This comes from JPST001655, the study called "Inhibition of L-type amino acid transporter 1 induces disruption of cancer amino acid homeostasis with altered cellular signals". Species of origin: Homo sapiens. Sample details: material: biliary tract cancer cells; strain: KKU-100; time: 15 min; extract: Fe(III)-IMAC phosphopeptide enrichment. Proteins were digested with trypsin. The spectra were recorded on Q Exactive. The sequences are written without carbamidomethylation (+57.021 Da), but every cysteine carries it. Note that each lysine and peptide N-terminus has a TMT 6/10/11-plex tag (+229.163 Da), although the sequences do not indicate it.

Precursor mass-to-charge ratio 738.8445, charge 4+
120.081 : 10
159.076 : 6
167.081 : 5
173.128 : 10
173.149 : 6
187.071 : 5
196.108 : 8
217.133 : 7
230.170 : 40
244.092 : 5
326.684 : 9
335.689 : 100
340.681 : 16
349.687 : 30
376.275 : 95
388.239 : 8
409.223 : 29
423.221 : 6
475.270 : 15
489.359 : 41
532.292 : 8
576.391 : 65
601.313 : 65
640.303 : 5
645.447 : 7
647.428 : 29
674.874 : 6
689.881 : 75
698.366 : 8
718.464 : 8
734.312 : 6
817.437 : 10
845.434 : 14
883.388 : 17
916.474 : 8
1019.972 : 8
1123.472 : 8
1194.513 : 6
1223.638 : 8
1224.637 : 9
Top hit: TGSGS(ph)PFAGNS(ph)PAREGEQDAASLK, 99%
Modified residues: phosphorylation on S5 and phosphorylation on S11; Theoretical neutral mass: 2951.3469 Da; Precursor mass error: +0.7 ppm; Share of listed intensity explained: 53%; Backbone bonds with an ion: 8 of 23; Protein: Zinc finger CCCH domain-containing protein 4 (ZC3H4, Q9UPT8); Protein positions: 1265-1288; Protein's organism: Homo sapiens; Precursor neutral mass: 2951.349 Da
Fragment matches:
* 376.275 = y1
* 489.359 = y2
* 576.391 = y3
* 647.428 = y4
* 718.464 = y5
* 388.239 = b2
* 475.270 = b3
* 532.292 = b4
* 601.313 = b5-H3PO4
* 698.366 = b6-H3PO4
* 845.434 = b7-H3PO4
* 916.474 = b8-H3PO4
* 159.076 = AS internal
* 187.071 = EG internal
* 244.092 = QD internal
* 640.303 = PAREGE internal
* 120.081 = imm F
* 230.170 = whole tag